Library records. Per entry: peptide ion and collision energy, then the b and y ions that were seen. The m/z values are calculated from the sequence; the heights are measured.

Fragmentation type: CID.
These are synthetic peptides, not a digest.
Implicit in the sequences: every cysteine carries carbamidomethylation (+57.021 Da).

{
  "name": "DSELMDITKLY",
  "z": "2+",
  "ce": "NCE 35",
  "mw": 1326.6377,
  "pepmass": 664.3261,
  "ms2": [[203.066, 1, "b2"], [295.165, 29, "y2"], [332.109, 3, "b3"], [423.260, 13, "y3"], [442.233, 1, "y7++"], [445.193, 8, "b4"], [498.775, 1, "y8++"], [517.247, 40, "b9++"], [524.308, 14, "y4"], [563.297, 2, "y9++"], [573.789, 39, "b10++"], [576.233, 15, "b5"], [606.813, 1, "y10++"], [637.392, 4, "y5"], [691.260, 9, "b6"], [752.419, 13, "y6"], [804.344, 20, "b7"], [883.459, 11, "y7"], [905.392, 25, "b8"], [996.543, 3, "y8"], [1033.487, 60, "b9"], [1125.586, 1, "y9"], [1146.571, 100, "b10"]]
}

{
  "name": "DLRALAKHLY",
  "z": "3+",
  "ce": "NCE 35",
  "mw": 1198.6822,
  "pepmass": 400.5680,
  "ms2": [[182.081, 19, "y1"], [193.113, 1, "b3++"], [216.616, 1, "y3++"], [228.632, 1, "b4++"], [229.118, 1, "b2"], [280.663, 1, "y4++"], [285.174, 2, "b5++"], [295.165, 13, "y2"], [316.182, 4, "y5++"], [372.724, 1, "y6++"], [408.242, 1, "y7++"], [432.224, 4, "y3"], [453.269, 28, "b8++"], [456.257, 6, "b4"], [486.293, 6, "y8++"], [509.811, 100, "b9++"], [542.835, 3, "y9++"], [560.319, 5, "y4"], [569.341, 5, "b5"], [631.356, 9, "y5"], [640.378, 4, "b6"], [744.440, 1, "y6"], [768.473, 8, "b7"], [815.477, 1, "y7"], [905.532, 1, "b8"]]
}

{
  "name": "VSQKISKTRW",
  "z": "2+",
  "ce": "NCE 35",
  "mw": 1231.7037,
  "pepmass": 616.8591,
  "ms2": [[187.108, 1, "b2"], [205.097, 1, "y1"], [315.166, 4, "b3"], [322.192, 1, "b6++"], [339.190, 1, "y5++"], [361.198, 8, "y2"], [386.240, 2, "b7++"], [395.732, 1, "y6++"], [443.261, 15, "b4"], [459.780, 18, "y7++"], [462.246, 21, "y3"], [514.814, 66, "b9++"], [523.809, 72, "y8++"], [556.345, 46, "b5"], [567.325, 63, "y9++"], [590.341, 32, "y4"], [643.377, 8, "b6"], [677.373, 100, "y5"], [771.472, 7, "b7"], [790.457, 90, "y6"], [872.520, 2, "b8"], [918.552, 24, "y7"], [1028.621, 1, "b9"], [1046.611, 3, "y8"], [1133.643, 1, "y9"]]
}

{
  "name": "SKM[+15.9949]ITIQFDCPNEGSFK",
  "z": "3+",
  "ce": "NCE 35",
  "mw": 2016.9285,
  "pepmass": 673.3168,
  "ms2": [[191.110, 1, "y3++"], [216.134, 2, "b2"], [284.142, 1, "y5++"], [289.154, 1, "b5++"], [294.181, 3, "y2"], [341.164, 1, "y6++"], [345.696, 2, "b6++"], [363.170, 2, "b3"], [381.213, 5, "y3"], [389.690, 19, "y7++"], [409.726, 9, "b7++"], [438.235, 11, "y4"], [469.705, 38, "y8++"], [476.254, 16, "b4"], [483.260, 10, "b8++"], [527.219, 12, "y9++"], [540.773, 30, "b9++"], [567.277, 7, "y5"], [577.301, 12, "b5"], [600.753, 40, "y10++"], [620.789, 26, "b10++"], [664.782, 54, "y11++"], [681.320, 5, "y6"], [690.385, 33, "b6"], [721.324, 18, "y12++"], [726.336, 6, "b12++"], [771.848, 25, "y13++"], [778.373, 100, "y7"], [790.858, 4, "b13++"], [818.444, 24, "b7"], [819.369, 15, "b14++"], [828.390, 6, "y14++"], [862.885, 4, "b15++"], [901.908, 9, "y15++"], [936.419, 7, "b16++"], [938.404, 33, "y8"], [965.512, 8, "b8"], [1053.431, 23, "y9"], [1080.539, 11, "b9"], [1200.499, 21, "y10"], [1240.570, 8, "b10"], [1328.558, 1, "y11"], [1337.623, 1, "b11"], [1441.642, 1, "y12"]]
}

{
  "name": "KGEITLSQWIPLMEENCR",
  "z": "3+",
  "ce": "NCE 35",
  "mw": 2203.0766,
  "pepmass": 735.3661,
  "ms2": [[225.100, 1, "y3++"], [265.153, 1, "b5++"], [315.166, 2, "b3"], [335.150, 4, "y2"], [354.142, 1, "y5++"], [365.211, 1, "b7++"], [419.663, 3, "y6++"], [428.250, 8, "b4"], [429.240, 5, "b8++"], [449.193, 8, "y3"], [476.205, 3, "y7++"], [522.280, 31, "b9++"], [524.731, 78, "y8++"], [529.298, 6, "b5"], [578.235, 10, "y4"], [578.822, 34, "b10++"], [581.273, 11, "y9++"], [627.348, 10, "b11++"], [642.382, 15, "b6"], [674.313, 17, "y10++"], [707.278, 56, "y5"], [729.414, 2, "b7"], [738.342, 1, "y11++"], [749.410, 14, "b13++"], [813.932, 14, "b14++"], [838.318, 29, "y6"], [838.400, 29, "y13++"], [857.473, 17, "b8"], [878.453, 21, "b15++"], [888.924, 11, "y14++"], [935.474, 9, "b16++"], [945.466, 26, "y15++"], [951.402, 7, "y7"], [1015.490, 12, "b17++"], [1038.498, 18, "y17++"], [1043.552, 32, "b9"], [1048.455, 100, "y8"], [1156.636, 43, "b10"], [1161.539, 2, "y9"], [1253.689, 1, "b11"], [1347.618, 1, "y10"], [1366.773, 1, "b12"], [1475.677, 1, "y11"], [1497.813, 1, "b13"]]
}

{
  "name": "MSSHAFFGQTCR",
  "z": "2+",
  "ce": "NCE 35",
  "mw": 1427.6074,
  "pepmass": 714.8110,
  "ms2": [[219.080, 1, "b2"], [306.112, 1, "b3"], [331.142, 1, "b6++"], [335.150, 5, "y2"], [433.187, 1, "b8++"], [436.197, 10, "y3"], [443.171, 13, "b4"], [458.211, 1, "y7++"], [497.216, 1, "b9++"], [514.208, 33, "b5"], [562.259, 45, "y9++"], [564.256, 6, "y4"], [605.775, 31, "y10++"], [621.277, 63, "y5"], [649.291, 16, "y11++"], [661.276, 33, "b6"], [768.346, 70, "y6"], [808.345, 27, "b7"], [865.366, 6, "b8"], [915.414, 100, "y7"], [986.451, 73, "y8"], [993.425, 11, "b9"], [1094.472, 4, "b10"], [1123.510, 6, "y9"], [1210.542, 3, "y10"], [1254.503, 5, "b11"], [1297.574, 1, "y11"]]
}

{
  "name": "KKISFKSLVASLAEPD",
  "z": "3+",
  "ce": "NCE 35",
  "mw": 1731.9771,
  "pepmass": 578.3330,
  "ms2": [[229.160, 1, "b4++"], [231.098, 14, "y2"], [257.197, 1, "b2"], [360.140, 1, "y3"], [366.742, 1, "b6++"], [370.281, 1, "b3"], [410.258, 1, "b7++"], [431.177, 1, "y4"], [457.313, 1, "b4"], [466.800, 1, "b8++"], [516.334, 1, "b9++"], [544.261, 1, "y5"], [551.853, 1, "b10++"], [565.309, 1, "y11++"], [595.369, 1, "b11++"], [604.382, 1, "b5"], [631.293, 1, "y6"], [651.911, 2, "b12++"], [682.359, 1, "y13++"], [687.429, 4, "b13++"], [702.330, 1, "y7"], [732.477, 1, "b6"], [738.901, 1, "y14++"], [751.951, 100, "b14++"], [800.477, 1, "b15++"], [801.399, 1, "y8"], [802.948, 1, "y15++"], [819.509, 1, "b7"], [914.483, 1, "y9"], [932.593, 1, "b8"], [1001.515, 1, "y10"], [1031.661, 1, "b9"], [1102.698, 1, "b10"], [1129.610, 1, "y11"], [1276.678, 1, "y12"], [1302.814, 1, "b12"]]
}

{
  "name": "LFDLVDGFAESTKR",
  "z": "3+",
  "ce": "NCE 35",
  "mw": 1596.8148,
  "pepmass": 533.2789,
  "ms2": [[152.111, 1, "y2++"], [175.119, 1, "y1"], [246.150, 1, "y4++"], [261.160, 8, "b2"], [303.214, 1, "y2"], [310.672, 1, "y5++"], [346.190, 1, "y6++"], [376.187, 4, "b3"], [404.262, 1, "y3"], [419.725, 1, "y7++"], [448.235, 3, "y8++"], [489.271, 2, "b4"], [491.294, 1, "y4"], [505.749, 5, "y9++"], [555.283, 12, "y10++"], [588.339, 1, "b5"], [611.825, 6, "y11++"], [620.336, 1, "y5"], [669.338, 100, "y12++"], [691.373, 1, "y6"], [703.366, 1, "b6"], [712.359, 1, "b13++"], [742.873, 15, "y13++"], [760.388, 1, "b7"], [838.442, 1, "y7"], [895.463, 1, "y8"], [907.456, 1, "b8"], [978.493, 1, "b9"], [1010.490, 1, "y9"], [1295.615, 1, "b12"]]
}

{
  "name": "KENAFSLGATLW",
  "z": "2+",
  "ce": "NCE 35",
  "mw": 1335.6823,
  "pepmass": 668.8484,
  "ms2": [[205.097, 22, "y1"], [258.145, 2, "b2"], [318.181, 20, "y2"], [339.166, 1, "b6++"], [372.188, 2, "b3"], [419.229, 11, "y3"], [424.219, 1, "b8++"], [443.225, 12, "b4"], [459.738, 1, "b9++"], [490.266, 4, "y4"], [510.261, 12, "b10++"], [547.287, 20, "y5"], [566.803, 36, "b11++"], [590.293, 50, "b5"], [660.372, 18, "y6"], [677.325, 10, "b6"], [747.404, 36, "y7"], [790.409, 50, "b7"], [847.431, 7, "b8"], [894.472, 11, "y8"], [918.468, 33, "b9"], [965.509, 2, "y9"], [1019.516, 39, "b10"], [1079.552, 1, "y10"], [1132.600, 100, "b11"], [1208.595, 1, "y11"]]
}

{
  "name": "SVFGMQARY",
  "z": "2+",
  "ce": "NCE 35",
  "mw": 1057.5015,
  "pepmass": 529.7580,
  "ms2": [[182.081, 7, "y1"], [187.108, 7, "b2"], [269.143, 1, "y4++"], [334.176, 6, "b3"], [338.182, 6, "y2"], [363.174, 1, "y6++"], [391.198, 2, "b4"], [409.219, 9, "y3"], [436.708, 100, "y7++"], [439.221, 15, "b8++"], [486.242, 1, "y8++"], [522.238, 1, "b5"], [537.278, 11, "y4"]]
}

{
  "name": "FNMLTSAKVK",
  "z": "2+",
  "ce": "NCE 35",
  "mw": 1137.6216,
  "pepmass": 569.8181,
  "ms2": [[246.181, 9, "y2"], [262.119, 64, "b2"], [266.676, 1, "y5++"], [317.200, 1, "y6++"], [373.742, 2, "y7++"], [374.276, 4, "y3"], [393.159, 35, "b3"], [439.262, 11, "y8++"], [445.313, 9, "y4"], [447.231, 1, "b8++"], [496.284, 24, "y9++"], [496.765, 11, "b9++"], [506.243, 13, "b4"], [532.345, 35, "y5"], [607.291, 5, "b5"], [633.393, 100, "y6"], [694.323, 2, "b6"], [746.477, 77, "y7"], [765.360, 4, "b7"], [877.518, 72, "y8"], [893.455, 4, "b8"], [991.560, 7, "y9"], [992.523, 27, "b9"]]
}

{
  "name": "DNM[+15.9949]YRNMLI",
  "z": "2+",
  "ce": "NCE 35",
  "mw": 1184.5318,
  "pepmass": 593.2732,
  "ms2": [[230.077, 1, "b2"], [245.186, 7, "y2"], [323.689, 1, "y5++"], [348.642, 1, "b5++"], [376.226, 2, "y3"], [377.113, 2, "b3"], [405.221, 1, "y6++"], [405.664, 1, "b6++"], [471.184, 23, "b7++"], [478.738, 7, "y7++"], [490.269, 4, "y4"], [527.726, 100, "b8++"], [535.760, 6, "y8++"], [540.176, 5, "b4"], [646.370, 4, "y5"], [696.277, 8, "b5"], [809.434, 8, "y6"], [810.320, 6, "b6"], [941.360, 24, "b7"], [956.469, 3, "y7"], [1054.444, 13, "b8"], [1070.512, 1, "y8"]]
}